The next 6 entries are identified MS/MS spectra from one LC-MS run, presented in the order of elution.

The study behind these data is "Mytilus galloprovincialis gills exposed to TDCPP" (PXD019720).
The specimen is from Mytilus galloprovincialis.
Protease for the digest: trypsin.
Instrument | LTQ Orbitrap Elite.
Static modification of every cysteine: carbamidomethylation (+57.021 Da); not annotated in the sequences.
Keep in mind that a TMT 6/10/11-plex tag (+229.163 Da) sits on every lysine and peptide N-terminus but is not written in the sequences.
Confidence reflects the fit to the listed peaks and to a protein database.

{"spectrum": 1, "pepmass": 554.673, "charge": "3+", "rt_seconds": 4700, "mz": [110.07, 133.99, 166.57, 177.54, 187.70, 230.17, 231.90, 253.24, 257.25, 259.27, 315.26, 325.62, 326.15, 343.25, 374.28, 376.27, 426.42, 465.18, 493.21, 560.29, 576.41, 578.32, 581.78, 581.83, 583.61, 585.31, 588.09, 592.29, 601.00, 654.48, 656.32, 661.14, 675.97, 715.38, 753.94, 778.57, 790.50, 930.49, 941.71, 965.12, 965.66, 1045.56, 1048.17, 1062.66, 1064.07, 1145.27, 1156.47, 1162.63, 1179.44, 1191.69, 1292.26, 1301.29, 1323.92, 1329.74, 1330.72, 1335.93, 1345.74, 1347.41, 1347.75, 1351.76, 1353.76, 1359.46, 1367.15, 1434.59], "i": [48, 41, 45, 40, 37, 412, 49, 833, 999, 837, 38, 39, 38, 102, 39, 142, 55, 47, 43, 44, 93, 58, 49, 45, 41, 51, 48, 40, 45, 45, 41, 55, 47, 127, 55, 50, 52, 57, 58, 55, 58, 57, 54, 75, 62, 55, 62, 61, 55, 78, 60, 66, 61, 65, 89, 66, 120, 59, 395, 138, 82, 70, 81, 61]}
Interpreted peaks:
- y1, 376.27
- y5, 1062.66
- y6, 1191.69
- b1, 343.25
- b4, 715.38
- a1, 315.26
- intact tag, 230.17
Candidate sequences:
- LQEDVDKK | 90%
PTMs: only the fixed ones; Matched intensity: 14%; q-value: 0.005; Order taken from the database: V5-K7

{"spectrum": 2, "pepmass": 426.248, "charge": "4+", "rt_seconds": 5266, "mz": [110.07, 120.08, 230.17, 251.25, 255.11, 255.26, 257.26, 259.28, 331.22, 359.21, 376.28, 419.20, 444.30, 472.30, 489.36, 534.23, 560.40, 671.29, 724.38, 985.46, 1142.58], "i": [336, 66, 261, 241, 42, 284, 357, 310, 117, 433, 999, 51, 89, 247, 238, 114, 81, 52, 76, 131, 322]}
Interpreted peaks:
- y1, 376.28
- y2, 489.36
- y3, 560.40
- b1, 359.21
- b2, 472.30
- b4, 724.38
- b7, 1142.58
- a1, 331.22
- a2, 444.30
- int. DRF, 419.20
- int. DRFD, 534.23
- immonium H, 110.07
- immonium F, 120.08
- intact tag, 230.17
Candidate sequences:
- ELHDRFDALK | 99%
PTMs: only the fixed ones; Matched intensity: 71%; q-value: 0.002; Protein's organism: Mytilus galloprovincialis; Order taken from the database: H3-D4, R5-D7

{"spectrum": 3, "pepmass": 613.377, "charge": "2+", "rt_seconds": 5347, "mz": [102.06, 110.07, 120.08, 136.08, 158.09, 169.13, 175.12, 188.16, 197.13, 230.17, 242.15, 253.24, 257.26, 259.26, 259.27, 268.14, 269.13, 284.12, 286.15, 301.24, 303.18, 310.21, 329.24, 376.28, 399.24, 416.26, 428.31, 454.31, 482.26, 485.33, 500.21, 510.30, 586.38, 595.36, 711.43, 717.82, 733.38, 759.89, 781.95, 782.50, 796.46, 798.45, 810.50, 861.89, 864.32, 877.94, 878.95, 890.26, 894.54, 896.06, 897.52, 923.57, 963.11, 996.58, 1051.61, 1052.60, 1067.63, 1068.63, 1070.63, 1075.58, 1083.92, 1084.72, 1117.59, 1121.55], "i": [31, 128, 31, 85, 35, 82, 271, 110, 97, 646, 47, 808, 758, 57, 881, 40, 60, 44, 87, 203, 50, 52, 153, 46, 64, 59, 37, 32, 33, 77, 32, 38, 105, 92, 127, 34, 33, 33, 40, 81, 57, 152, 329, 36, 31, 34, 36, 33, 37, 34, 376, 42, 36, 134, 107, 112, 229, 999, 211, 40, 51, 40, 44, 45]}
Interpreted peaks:
- y1, 175.12
- y2, 303.18
- y3, 416.26
- y7, 798.45
- y8, 897.52
- b1, 329.24
- b2, 428.31
- b3, 485.33
- b5, 711.43
- b6, 810.50
- b7, 923.57
- y1-NH3, 158.09
- y2-NH3, 286.15
- y3-NH3, 399.24
- y5-NH3, 595.36
- a1, 301.24
- a6, 782.50
- int. GEP, 284.12
- int. PVI, 310.21
- immonium E, 102.06
- intact tag, 230.17
Candidate sequences:
- VVGEPVIQR | 99%
PTMs: only the fixed ones; Matched intensity: 34%; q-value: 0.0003; Protein's organism: Mytilus galloprovincialis; Order taken from the database: E4-P5

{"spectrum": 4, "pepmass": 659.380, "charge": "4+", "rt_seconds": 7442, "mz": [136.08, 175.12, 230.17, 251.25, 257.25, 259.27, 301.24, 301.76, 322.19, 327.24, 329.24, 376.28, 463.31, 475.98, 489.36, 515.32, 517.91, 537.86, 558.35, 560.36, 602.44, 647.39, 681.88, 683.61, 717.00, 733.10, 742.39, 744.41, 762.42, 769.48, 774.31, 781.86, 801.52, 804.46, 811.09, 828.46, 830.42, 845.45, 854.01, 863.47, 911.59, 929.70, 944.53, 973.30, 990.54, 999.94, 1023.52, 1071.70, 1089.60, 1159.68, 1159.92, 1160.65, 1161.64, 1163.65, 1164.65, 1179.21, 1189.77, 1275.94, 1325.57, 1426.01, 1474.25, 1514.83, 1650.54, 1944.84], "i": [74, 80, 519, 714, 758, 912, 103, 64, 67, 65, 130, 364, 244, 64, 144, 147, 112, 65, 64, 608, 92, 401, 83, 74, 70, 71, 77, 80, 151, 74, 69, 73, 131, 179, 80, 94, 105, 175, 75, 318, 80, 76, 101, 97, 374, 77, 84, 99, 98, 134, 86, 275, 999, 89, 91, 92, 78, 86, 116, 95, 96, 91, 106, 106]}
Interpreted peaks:
- y1, 376.28
- y2, 463.31
- y3, 560.36
- y4, 647.39
- y5, 762.42
- y6, 863.47
- b1, 329.24
- b3, 801.52
- y5-H2O, 744.41
- y6-H2O, 845.45
- y7-H2O, 944.53
- b11-NH3^2, 828.46
- a1, 301.24
- immonium Y, 136.08
- intact tag, 230.17
Candidate sequences:
- VKDPQYDGVVIVTDSPSK | 90%
PTMs: only the fixed ones; Matched intensity: 31%; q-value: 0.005; Order taken from the database: K2-D3, P4-V12

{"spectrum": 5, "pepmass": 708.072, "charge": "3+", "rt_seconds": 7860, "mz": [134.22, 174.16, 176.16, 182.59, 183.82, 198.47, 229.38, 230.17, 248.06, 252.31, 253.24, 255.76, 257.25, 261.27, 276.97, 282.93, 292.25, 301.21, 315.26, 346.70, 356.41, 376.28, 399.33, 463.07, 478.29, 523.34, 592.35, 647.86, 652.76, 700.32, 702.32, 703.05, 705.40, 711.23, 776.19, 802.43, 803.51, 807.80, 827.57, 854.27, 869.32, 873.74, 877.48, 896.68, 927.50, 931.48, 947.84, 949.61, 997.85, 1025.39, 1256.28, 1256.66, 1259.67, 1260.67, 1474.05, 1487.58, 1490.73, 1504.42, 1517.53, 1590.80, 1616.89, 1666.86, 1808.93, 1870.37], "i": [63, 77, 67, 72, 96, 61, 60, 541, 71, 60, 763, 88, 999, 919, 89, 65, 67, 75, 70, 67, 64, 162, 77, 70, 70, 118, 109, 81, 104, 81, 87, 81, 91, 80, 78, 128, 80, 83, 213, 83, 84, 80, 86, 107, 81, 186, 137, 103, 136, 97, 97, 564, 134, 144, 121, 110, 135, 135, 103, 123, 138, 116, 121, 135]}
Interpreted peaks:
- y1, 376.28
- y3, 592.35
- y4, 949.61
- b1, 301.21
- b5, 802.43
- b6, 931.48
- y5-NH3^2, 523.34
- intact tag, 230.17
Candidate sequences:
- ALCEVEELKTDK | 90%
PTMs: only the fixed ones; Matched intensity: 15%; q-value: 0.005; Protein's organism: Mytilus galloprovincialis; Order taken from the database: L2-V5, E7-L8, T10-D11

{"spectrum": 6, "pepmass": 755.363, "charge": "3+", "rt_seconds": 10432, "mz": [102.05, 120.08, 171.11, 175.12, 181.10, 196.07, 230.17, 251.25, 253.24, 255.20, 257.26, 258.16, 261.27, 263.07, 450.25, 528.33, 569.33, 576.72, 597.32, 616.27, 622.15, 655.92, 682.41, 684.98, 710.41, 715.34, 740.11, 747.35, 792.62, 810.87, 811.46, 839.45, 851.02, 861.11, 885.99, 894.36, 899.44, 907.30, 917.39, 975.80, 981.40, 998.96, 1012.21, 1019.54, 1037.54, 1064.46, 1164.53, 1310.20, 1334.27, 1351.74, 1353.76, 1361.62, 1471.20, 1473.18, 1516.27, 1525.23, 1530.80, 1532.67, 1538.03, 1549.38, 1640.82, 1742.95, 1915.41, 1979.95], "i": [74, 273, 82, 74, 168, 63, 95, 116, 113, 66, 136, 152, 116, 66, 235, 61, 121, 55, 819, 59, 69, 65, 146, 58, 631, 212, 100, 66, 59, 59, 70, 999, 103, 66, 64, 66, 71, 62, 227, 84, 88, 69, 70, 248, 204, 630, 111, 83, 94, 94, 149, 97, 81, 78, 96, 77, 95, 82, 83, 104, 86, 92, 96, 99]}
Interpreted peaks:
- y1, 175.12
- y7, 894.36
- y8, 981.40
- b2, 450.25
- b3, 597.32
- b4, 710.41
- b5, 839.45
- b7, 1037.54
- y2-CH4SO, 258.16
- y5-CH4SO, 616.27
- y6-CH4SO, 715.34
- y8-CH4SO, 917.39
- y9-CH4SO, 1064.46
- y12-CH4SO, 1361.62
- b7-H2O, 1019.54
- a3, 569.33
- a4, 682.41
- a5, 811.46
- int. DM(+15.99), 263.07
- immonium E, 102.05
- immonium F, 120.08
- intact tag, 230.17
Candidate sequences:
- GYFIEPTVFSDVNEDM(+15.99)R | 99%
PTMs: oxidation on M16; Matched intensity: 61%; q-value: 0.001; Protein's organism: Mytilus galloprovincialis; Order taken from the database: G1-Y2, P6-T7, V8-F9, D11-M16